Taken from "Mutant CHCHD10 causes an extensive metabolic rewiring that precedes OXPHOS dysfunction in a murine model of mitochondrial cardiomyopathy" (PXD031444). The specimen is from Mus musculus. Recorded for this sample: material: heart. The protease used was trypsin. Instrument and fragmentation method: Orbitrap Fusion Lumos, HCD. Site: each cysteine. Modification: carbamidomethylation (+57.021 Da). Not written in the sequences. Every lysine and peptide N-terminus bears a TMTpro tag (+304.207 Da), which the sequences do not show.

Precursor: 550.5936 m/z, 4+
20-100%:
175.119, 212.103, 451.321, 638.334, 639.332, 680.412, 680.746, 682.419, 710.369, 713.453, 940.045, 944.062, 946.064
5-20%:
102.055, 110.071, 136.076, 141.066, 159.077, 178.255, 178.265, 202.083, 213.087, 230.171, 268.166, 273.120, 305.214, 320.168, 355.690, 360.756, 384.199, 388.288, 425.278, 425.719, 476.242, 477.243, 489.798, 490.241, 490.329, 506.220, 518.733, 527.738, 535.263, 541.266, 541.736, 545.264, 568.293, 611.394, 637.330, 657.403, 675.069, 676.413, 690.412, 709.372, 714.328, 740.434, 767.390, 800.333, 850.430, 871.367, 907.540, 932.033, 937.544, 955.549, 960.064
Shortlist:
- IKELEEELKR 0.90
Modified residues: only the fixed ones
Chemical formula: C80[13C]21H174N18[15N]6O28
Precursor mass error: -0.1 ppm
Backbone bonds with an ion: 5 of 9
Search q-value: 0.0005
Organism: Mus musculus
Precursor neutral mass: 2198.345 Da
Residues whose order the peaks leave open: I1-E3, L4-E5, L8-K9
Peak identities: 175.119 -> y1, 360.756 -> y3++, 425.278 -> y4++, 489.798 -> y5++, 490.329 -> b3++, 611.394 -> b5++, 740.434 -> b7++, 102.055 -> Imm-E, 305.214 -> cleaved tag